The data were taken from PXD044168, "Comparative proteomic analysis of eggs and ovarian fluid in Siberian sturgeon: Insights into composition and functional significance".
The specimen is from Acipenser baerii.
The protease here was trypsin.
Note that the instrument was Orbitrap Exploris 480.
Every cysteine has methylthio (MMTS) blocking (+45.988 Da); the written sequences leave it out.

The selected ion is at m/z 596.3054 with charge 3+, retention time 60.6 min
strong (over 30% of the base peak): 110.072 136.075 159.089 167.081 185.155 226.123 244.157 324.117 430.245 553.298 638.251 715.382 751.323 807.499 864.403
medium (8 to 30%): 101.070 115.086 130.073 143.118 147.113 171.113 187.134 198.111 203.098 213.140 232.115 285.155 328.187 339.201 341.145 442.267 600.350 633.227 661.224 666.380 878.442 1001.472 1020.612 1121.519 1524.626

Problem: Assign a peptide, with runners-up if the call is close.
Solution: IVDPQINEYN[Deamidated]GIWPK (confidence 99%)

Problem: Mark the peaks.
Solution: Y immonium (136.075), y6 (715.382), W immonium (159.089), y3 (430.245), b5 (553.298), Q immonium (101.070), y5 (600.350), y7 (878.442), int(DPQ) (341.145), y1 (147.113), b3 (328.187), y9 (1121.519), int(PQI) (339.201), b6 (666.380)

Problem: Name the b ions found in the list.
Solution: b3, b5 and b6.

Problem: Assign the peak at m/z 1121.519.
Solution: The signal at m/z 1121.519 is annotated y9: the last 9 residues (NEYNGIWPK), charge 1+.

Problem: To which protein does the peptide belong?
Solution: Vitellogenin (EOD39_12989, A0A662YPP2, Acipenser ruthenus), residues 68 to 82.

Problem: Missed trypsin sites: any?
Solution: None were missed.